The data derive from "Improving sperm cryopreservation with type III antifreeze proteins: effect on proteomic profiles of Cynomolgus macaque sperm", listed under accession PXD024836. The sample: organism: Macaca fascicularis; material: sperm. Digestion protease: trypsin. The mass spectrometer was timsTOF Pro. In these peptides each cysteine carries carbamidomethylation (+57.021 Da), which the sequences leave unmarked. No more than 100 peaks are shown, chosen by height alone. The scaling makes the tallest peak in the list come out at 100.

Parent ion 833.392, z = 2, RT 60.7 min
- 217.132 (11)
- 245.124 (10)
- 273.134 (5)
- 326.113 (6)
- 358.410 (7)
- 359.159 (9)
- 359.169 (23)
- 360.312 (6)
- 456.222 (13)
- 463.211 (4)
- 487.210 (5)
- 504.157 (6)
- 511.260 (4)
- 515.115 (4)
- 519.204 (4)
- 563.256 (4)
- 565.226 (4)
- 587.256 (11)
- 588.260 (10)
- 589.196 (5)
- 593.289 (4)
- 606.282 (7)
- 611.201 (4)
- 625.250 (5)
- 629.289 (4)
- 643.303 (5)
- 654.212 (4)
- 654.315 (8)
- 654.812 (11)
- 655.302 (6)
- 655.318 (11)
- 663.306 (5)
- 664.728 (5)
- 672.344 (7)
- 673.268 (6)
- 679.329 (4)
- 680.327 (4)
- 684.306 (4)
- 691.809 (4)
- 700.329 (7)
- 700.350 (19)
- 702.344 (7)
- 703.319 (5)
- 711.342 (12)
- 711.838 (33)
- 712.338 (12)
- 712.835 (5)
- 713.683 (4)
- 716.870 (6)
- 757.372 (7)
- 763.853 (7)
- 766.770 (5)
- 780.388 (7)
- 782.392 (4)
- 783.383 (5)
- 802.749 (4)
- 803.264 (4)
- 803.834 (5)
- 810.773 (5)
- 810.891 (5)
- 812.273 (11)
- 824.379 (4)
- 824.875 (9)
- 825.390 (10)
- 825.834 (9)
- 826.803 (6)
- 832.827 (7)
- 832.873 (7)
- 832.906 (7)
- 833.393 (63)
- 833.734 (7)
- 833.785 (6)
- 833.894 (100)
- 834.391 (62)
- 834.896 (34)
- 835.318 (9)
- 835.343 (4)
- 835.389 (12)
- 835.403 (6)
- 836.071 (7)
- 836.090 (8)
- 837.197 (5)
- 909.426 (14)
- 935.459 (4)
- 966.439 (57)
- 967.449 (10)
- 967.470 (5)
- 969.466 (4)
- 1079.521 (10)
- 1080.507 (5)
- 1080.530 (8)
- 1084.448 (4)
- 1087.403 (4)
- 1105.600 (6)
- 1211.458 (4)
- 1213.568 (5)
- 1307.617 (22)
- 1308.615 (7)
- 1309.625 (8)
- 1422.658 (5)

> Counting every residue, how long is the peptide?
Length: 14 residues.

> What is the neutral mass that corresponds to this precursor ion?
1664.769 Da [(m/z − 1.00728) × 2].

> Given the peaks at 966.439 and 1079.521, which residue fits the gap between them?
Measured gap 113.082 versus residue mass 113.084: a match to leucine or isoleucine (L/I).

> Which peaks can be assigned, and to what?
217.13 is a2+; 245.12 is b2+; 359.17 is b3+; 456.22 is b4+; 587.26 is b5+; 629.29 is int(PMLGET); 654.32 is y11++; 654.81 is y11++ isotope; 655.32 is y11++ 2nd isotope; 679.33 is y5+; 680.33 is y5+ isotope; 700.35 is b6+; 702.34 is y12-H2O++; 711.34 is y12++; 757.37 is b7+; 780.39 is y6+; 824.38 is precursor-H2O++; 824.88 is precursor-NH3++; 833.39 is precursor++; 833.89 is precursor++ isotope; 834.39 is precursor++ 2nd isotope; 834.90 is precursor++ 3rd isotope; 909.43 is y7+; 966.44 is y8+; 967.45 is y8+ isotope; 969.47 is b9-H2O+; 1079.52 is y9+; 1080.53 is y9+ isotope; 1307.62 is y11+; 1308.62 is y11+ isotope; 1309.63 is y11+ 2nd isotope

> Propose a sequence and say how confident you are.
PFNPMLGETFELDR
Confidence: very high

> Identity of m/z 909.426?
Peak at m/z 909.426, assigned y7+: the last 7 residues (ETFELDR), charge 1+.

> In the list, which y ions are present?
y5, y6, y7, y8, y9, y11 and y12.

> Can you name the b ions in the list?
b2, b3, b4, b5, b6 and b7.

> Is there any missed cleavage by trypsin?
None.